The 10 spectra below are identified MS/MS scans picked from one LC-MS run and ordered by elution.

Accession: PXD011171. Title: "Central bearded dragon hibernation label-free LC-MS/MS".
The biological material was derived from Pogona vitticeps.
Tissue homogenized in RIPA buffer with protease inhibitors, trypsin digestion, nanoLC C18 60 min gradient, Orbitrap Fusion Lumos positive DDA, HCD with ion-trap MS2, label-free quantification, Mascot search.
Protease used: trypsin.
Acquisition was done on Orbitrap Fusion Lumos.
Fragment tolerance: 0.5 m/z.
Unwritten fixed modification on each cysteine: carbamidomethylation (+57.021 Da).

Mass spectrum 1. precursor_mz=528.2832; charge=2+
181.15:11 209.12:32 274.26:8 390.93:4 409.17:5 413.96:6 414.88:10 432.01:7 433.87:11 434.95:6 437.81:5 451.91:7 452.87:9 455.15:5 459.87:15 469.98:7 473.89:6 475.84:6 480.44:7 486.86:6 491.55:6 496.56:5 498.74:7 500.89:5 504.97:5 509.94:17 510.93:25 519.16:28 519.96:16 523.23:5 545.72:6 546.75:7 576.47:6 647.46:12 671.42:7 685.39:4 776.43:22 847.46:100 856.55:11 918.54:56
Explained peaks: y5 576.47, y6 +A 647.46, y7 +E 776.43, y8 +A 847.46, y9 +A 918.54, y9^2 459.87, b2 +HA 209.12, b4 +AE 409.17, a2 181.15, prec-H2O^2 519.16
Top candidate: HAAEATKTAR (almost certain, 99%)

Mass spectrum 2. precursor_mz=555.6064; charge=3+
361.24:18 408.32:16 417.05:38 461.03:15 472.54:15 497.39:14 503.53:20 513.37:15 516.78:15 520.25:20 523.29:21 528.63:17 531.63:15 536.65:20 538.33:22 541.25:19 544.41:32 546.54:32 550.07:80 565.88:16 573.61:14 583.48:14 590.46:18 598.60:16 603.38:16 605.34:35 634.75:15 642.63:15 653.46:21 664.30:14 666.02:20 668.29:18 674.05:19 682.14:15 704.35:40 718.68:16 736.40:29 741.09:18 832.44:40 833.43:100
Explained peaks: y5 605.34, y6 +M 736.40, y7 +P 833.43, y9^2 +NQ 538.33, b6 704.35, b7 +Q 832.44, b11-H2O^2 666.02, b7^2 or y7^2 417.05
Top candidate: TARNFNQPMCKAAR (highly likely, 90%)

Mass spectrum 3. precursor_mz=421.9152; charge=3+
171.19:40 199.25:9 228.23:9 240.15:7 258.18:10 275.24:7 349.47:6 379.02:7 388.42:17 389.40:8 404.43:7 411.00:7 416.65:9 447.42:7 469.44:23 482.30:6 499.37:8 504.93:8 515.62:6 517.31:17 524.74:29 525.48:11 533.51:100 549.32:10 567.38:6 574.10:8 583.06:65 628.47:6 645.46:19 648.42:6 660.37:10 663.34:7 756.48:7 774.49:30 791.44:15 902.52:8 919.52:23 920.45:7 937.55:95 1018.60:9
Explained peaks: y2 +QK 275.24, y4 +EL 517.31, y5 +K 645.46, y6 +E 774.49, y7 +Y 937.55, y7^2 469.44, y8^2 +K 533.51, y9^2 +V 583.06, b2 +VV 199.25, y2-NH3 258.18, y4-H2O 499.37, y5-NH3 628.47, y6-H2O 756.48, y7-H2O 919.52, y9-H2O^2 574.10, a2 171.19, y7-H2O+i 920.45
Top candidate: VVKYEKELQK (almost certain, 99%)

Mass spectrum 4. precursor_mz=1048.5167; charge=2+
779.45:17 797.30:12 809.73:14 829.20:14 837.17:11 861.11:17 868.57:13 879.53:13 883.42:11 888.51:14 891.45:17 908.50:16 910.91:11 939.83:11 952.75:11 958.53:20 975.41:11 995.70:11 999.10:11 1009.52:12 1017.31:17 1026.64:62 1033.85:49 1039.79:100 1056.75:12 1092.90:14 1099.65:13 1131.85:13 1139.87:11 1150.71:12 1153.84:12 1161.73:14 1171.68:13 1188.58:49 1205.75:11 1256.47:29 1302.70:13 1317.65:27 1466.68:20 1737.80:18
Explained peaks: y12 1188.58, y13 +E 1317.65, b7 779.45, b8 +E 908.50, b11 +PVT 1205.75, b14 +SSS 1466.68, b17 +PSS 1737.80, y10-NH3 975.41, y9 or b8-NH3 891.45, prec-H2O^2 1039.79
Top candidate: GTYSTLREPVTSSSPSSPSR (highly likely, 90%)

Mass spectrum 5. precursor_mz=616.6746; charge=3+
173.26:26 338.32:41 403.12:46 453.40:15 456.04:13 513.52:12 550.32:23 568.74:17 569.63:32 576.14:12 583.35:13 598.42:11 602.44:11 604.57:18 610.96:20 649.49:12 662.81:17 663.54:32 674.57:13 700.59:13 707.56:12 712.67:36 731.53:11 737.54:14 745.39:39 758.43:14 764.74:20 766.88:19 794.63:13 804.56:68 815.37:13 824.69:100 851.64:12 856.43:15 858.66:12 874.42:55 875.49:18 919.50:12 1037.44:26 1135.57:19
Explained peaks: y5 602.44, y6 +E 731.53, y8 +TS 919.50, y10 +SE 1135.57, y10^2 568.74, y12^2 +VI 674.57, y14^2 +GK 766.88, y15^2 +D 824.69, y16^2 +V 874.42, b14^2 745.39, b16^2 +VL 851.64, a2 173.26, b11-H2O^2 or y15^3 550.32, b6-NH3 or y16^3 583.35, prec-H2O^3 610.96
Top candidate: TVDGKVISETSESRVLK (almost certain, 99%)

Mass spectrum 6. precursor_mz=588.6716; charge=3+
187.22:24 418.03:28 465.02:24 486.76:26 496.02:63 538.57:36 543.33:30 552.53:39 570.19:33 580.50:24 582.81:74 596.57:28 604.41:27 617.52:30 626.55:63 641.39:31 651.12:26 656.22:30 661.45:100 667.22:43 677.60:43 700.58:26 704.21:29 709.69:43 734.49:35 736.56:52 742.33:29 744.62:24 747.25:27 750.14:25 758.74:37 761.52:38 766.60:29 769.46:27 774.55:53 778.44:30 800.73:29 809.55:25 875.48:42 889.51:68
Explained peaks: y6 604.41, y7 +G 661.45, y8 +I 774.55, y9 +T 875.48, y15^2 758.74, b6 704.21, b7 +G 761.52, b8 +K 889.51, b9^2 +T 496.02, b10^2 +I 552.53, b14^2 709.69, b9-H2O^2 486.76, b13-H2O^2 651.12, b14-H2O^2 700.58, b15-H2O^2 or y15-NH3^2 750.14, prec-H2O^3 582.81
Top candidate: FTLREGGKTIGTGVVTK (almost certain, 99%)

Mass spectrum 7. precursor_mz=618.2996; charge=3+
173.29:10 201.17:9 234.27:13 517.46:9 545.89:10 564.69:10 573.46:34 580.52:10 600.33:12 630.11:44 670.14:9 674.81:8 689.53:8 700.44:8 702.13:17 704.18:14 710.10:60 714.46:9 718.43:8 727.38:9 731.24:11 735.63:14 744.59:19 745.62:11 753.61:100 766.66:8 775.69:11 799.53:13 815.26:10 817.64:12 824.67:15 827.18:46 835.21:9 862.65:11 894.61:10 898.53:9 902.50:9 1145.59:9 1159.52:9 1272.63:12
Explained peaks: y2 +SK 234.27, y5 +GII 517.46, y8 +NRD 902.50, y10 +DQ 1145.59, y10^2 573.46, y11^2 +I 630.11, y12^2 +C 710.10, y13^2 +S 753.61, y14^2 +F 827.18, y15^2 +A 862.65, b2 +EA 201.17
Top candidate: EAFSCIDQNRDGIISK (almost certain, 99%)

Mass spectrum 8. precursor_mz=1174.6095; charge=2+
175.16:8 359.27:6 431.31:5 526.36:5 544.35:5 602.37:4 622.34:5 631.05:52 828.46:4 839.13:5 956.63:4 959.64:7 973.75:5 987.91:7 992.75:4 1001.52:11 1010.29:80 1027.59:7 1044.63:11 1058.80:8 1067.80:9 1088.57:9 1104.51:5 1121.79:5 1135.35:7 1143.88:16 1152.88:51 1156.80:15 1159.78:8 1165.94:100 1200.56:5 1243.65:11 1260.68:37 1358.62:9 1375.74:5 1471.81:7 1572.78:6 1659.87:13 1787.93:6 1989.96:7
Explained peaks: y1 +R 175.16, y3 +AI 359.27, y5 +NE 602.37, y9 1044.63, y11 +SE 1260.68, y11^2 631.05, y15^2 839.13, y17^2 +LQ 959.64, y18^2 +T 1010.29, y19^2 +D 1067.80, b4 431.31, b5 +L 544.35, b10 1088.57, b18 1989.96, y7-NH3 828.46, y9-NH3 1027.59, y11-NH3 1243.65, y13-NH3 1471.81, y15-NH3 1659.87, y16-NH3 1787.93, y19-H2O^2 1058.80, b5-H2O 526.36, b13-NH3 1358.62, y18-H2O^2 or y18-NH3^2 1001.52, prec-H2O^2 1165.94
Top candidate: TIDTLQSTLDSEAKSRNEAIR (almost certain, 99%)

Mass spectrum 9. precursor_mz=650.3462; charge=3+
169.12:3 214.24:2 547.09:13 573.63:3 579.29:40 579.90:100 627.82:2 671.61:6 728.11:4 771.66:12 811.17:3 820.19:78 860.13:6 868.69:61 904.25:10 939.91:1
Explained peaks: y12^2 671.61, y13^2 +L 728.11, y14^2 +S 771.66, y15^2 +P 820.19, y15^3 547.09, y16^2 +P 868.69, y17^2 +A 904.25, b3 +AAA 214.24, y15-H2O^2 811.17, b12^2 or y16^3 579.29
Top candidate: AAAPPSLSSFRASYSAPLR (almost certain, 99%)

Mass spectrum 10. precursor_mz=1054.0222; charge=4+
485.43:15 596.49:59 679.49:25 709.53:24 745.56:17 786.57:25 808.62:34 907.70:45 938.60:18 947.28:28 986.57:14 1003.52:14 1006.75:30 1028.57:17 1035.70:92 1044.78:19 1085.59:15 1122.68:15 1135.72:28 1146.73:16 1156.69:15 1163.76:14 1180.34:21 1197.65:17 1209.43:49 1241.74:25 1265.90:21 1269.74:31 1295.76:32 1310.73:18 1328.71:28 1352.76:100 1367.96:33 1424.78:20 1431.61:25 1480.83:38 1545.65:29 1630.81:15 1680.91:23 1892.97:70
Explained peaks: y4 485.43, y8 938.60, y9 +P 1035.70, y10 +Q 1163.76, y11 +F 1310.73, y12 +N 1424.78, b10 1197.65, b12 +YA 1431.61, b13 +N 1545.65, y10-NH3 1146.73, b10-NH3 1180.34, a14 1630.81
Top candidate: AFNYVDDRESYANIQMQLTQSNSINFQPPIQDKPLK (highly likely, 90%)